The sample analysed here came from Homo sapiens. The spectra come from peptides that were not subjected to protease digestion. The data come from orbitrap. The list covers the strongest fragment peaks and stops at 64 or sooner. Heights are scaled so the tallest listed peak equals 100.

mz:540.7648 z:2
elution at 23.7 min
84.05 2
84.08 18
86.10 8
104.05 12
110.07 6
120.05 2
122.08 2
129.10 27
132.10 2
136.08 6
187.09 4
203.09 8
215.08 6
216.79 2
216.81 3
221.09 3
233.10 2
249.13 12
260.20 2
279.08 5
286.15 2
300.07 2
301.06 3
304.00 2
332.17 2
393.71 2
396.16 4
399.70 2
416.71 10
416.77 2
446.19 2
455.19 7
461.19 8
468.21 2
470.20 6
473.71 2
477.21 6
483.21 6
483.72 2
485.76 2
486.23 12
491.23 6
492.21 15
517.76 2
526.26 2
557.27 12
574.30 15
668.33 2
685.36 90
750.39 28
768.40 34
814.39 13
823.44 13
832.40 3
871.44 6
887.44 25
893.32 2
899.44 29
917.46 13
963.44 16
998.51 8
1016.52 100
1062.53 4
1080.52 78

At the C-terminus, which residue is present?
That is valine (V).

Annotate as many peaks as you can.
249.13,y2 +MV
396.16,y3 +M(+15.99)
286.15,b2 +RE
486.23,b4 +AE
557.27,b5 +A
685.36,b6 +K
832.40,b7 +M(+15.99)
416.71,b7^2
963.44,b8 +M
332.17,y3-CH4SO
668.33,b6-NH3
768.40,b7-CH4SO
814.39,b7-H2O
899.44,b8-CH4SO
473.71,b8-NH3^2
1080.52,parent
84.05,imm(E-H2O)
84.08,imm(K-NH3)
104.05,imm(M)

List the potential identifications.
REAEAKM(+15.99)MV
Probability: 99%
Other candidates: none found

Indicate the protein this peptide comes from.
Sorting nexin-2 (SNX2, O60749), residues 428 to 436.

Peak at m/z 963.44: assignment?
That's b8 at m/z 963.44, in other words the first 8 residues (REAEAKMM), charge 1+.

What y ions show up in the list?
y2 and y3.

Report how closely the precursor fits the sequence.
The mass error is +4.3 ppm, as the calculated m/z is 540.7625.